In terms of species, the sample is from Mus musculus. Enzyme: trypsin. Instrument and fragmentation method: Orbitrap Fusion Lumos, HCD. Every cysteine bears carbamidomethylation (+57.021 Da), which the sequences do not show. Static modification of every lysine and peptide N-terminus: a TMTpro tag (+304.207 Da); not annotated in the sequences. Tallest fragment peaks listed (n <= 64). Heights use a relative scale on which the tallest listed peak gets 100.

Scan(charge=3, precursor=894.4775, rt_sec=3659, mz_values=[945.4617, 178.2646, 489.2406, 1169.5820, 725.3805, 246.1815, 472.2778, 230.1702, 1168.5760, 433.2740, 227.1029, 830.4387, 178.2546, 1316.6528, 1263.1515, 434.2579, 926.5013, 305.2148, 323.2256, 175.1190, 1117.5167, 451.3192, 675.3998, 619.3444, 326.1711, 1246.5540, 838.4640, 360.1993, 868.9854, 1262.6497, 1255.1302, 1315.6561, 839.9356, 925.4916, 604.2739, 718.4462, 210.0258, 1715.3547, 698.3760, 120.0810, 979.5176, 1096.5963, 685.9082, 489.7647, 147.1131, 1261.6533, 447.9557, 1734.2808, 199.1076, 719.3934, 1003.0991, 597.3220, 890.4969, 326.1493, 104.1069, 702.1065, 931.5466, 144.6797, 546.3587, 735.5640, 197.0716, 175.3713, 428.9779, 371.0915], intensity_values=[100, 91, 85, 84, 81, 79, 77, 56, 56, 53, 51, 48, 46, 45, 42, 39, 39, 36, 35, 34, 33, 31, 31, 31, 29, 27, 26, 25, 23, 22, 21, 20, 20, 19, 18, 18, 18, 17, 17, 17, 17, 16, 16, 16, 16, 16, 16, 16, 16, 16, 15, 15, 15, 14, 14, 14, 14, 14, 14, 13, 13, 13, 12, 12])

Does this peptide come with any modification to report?
Yes, the peptide carries deamidation on N10.

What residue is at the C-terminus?
That is arginine (R).

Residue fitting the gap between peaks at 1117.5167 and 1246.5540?
It works out to 129.0373, which fits glutamate (E) (residue mass 129.0426).

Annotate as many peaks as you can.
175.12 (y1), 360.20 (y3), 489.24 (y4), 604.27 (y5), 830.44 (y7), 945.46 (y8), 1117.52 (y10), 1246.55 (y11), 839.94 (y12 2+), 433.27 (b1), 546.36 (b2), 675.40 (b3), 890.50 (b5), 718.45 (b7 2+), 868.99 (b10 2+), 926.50 (b11 2+), 305.21 (whole tag)

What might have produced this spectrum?
QIENTLKEGN[+0.9840]DILDEANR (almost certain, 98%)

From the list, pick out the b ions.
b1, b2, b3, b5, b7, b10 and b11.

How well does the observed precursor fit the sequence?
Against the calculated m/z of 894.4794, the error is -2.2 ppm.

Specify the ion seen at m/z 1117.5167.
You are looking at y10 at m/z 1117.5167, which corresponds to the last 10 residues (GNDILDEANR), charge 1+.